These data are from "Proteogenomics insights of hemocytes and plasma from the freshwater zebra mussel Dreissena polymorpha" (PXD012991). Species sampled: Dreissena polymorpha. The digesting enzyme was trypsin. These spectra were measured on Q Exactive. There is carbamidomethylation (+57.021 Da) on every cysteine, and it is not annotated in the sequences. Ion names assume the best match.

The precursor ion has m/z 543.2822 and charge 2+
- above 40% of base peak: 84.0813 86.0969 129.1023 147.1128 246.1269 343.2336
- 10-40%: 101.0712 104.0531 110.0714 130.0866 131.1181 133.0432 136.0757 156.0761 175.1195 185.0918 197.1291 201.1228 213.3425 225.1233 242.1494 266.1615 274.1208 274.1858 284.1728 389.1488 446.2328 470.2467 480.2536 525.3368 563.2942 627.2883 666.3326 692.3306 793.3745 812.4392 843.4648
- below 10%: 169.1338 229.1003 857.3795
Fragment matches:
ion	m/z
y(1)	147.1128
y(2)	284.1728
y(3)	470.2467
y(6)	812.4392
b(2)	274.1208
b(3)	389.1488
y(1)-H2O	129.1023
y(1)-NH3	130.0866
y(2)-H2O	266.1615
a(1)	133.0432
a(2)	246.1269
imm(K-NH3)	84.0813
imm(L/I)	86.0969
imm(H)	110.0714
Possible sequences:
#1 CLDKVWHK, probability 0.99
Molecular formula: C49H76N14O12S | Theoretical neutral mass: 1084.5488 Da | Precursor mass error: +1.0 ppm | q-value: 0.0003 | Measured neutral mass: 1084.550 Da | Order not shown by the fragments: C1-L2, K4-V5